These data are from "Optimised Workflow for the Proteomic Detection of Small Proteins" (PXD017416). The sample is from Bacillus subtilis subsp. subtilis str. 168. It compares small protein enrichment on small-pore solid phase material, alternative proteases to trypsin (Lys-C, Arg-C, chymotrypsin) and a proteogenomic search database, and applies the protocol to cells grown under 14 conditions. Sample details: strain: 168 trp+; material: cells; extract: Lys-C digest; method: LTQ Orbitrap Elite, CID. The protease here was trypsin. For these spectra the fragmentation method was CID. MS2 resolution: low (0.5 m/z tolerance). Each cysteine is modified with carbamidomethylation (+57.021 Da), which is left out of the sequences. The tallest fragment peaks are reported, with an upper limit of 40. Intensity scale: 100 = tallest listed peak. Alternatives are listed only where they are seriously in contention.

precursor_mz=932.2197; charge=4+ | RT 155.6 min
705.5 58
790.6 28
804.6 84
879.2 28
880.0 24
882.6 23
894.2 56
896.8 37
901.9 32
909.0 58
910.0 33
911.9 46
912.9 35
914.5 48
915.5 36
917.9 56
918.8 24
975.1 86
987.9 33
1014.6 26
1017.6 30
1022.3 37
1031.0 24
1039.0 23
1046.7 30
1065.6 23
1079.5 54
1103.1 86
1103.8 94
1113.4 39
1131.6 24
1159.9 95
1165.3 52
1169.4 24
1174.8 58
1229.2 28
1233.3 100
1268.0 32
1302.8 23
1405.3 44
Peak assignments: none made
Sequence: unassigned
Precursor neutral mass: 3724.850 Da